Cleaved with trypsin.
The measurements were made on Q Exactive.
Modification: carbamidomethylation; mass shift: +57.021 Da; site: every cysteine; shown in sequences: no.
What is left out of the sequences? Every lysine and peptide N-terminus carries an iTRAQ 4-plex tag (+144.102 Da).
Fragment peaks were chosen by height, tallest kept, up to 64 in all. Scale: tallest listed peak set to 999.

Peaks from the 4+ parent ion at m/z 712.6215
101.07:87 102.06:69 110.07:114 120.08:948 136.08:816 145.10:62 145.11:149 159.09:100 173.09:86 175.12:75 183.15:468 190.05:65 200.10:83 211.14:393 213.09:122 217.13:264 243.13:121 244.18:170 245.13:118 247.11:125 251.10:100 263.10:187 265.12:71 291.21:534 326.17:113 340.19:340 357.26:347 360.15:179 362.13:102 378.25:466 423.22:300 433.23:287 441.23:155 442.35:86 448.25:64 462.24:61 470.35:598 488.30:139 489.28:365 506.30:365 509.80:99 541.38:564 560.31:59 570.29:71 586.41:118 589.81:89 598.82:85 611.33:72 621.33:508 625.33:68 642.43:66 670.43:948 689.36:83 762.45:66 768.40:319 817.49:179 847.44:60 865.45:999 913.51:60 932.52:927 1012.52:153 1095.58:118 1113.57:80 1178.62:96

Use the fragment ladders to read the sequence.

Neutral precursor mass: 2846.457 Da, from m/z 712.6215 at charge 4+.

In the y series, reading runs from the C-terminus and begins at water plus a proton (19.018):
y1 291.21: +272.19 = K(+144.10)
y2 378.25: +87.04 = S
y3 506.30: +128.05 = Q
y4 621.33: +115.03 = D
y5 768.40: +147.07 = F
y6 865.45: +97.05 = P
y7 1012.52: +147.07 = F
y8 1113.57: +101.05 = T
The gap from the last y ion to the whole peptide (MH+) is 1733.89, which corresponds to an unresolved gap

With a proton (1.007) as the starting point, the b ladder from the N-terminus reads:
b1 244.18: +243.17 = V with the terminal +144.10
b2 357.26: +113.08 = L/I
b3 470.35: +113.09 = L/I
b4 541.38: +71.03 = A
b5 670.43: +129.05 = E
b6 817.49: +147.06 = F
b7 932.52: +115.03 = D
b8 1095.58: +163.06 = Y

The complement of y 1113.57 lies 639.32 from b 1095.58: an unresolved gap

Sequence with mass gaps: VLLAEFDY[gap 639.32]TFPFDQSK. Read L as L or I.

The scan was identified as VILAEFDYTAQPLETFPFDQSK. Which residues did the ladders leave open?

639.32 Da is TAQPLE, whose residues add up to 639.323.
Peptide mass: 2846.462 Da (calculated).

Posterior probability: 99%
Ion assignments:
* 101.07 = Q immonium
* 102.06 = E immonium
* 120.08 = F immonium
* 136.08 = Y immonium
* 145.10 = internal-TA-CO
* 145.11 = cleaved tag
* 173.09 = internal-TA
* 183.15 = internal-PL-CO
* 200.10 = internal-AQ
* 211.14 = internal-PL
* 217.13 = internal-FP-CO
* 243.13 = internal-LE
* 244.18 = b1
* 245.13 = internal-FP
* 247.11 = internal-YT-H2O
* 263.10 = internal-FD
* 265.12 = internal-YT
* 291.21 = y1
* 340.19 = internal-PLE
* 357.26 = b2
* 360.15 = internal-PFD
* 378.25 = y2
* 433.23 = y6++
* 441.23 = internal-PLET
* 442.35 = a3
* 470.35 = b3
* 488.30 = y3-H2O
* 489.28 = y3-NH3
* 506.30 = y3
* 541.38 = b4
* 621.33 = y4
* 642.43 = a5
* 670.43 = b5
* 768.40 = y5
* 817.49 = b6
* 847.44 = y6-H2O
* 865.45 = y6
* 932.52 = b7
* 1012.52 = y7
* 1095.58 = b8
* 1113.57 = y8
* 1178.62 = b9-H2O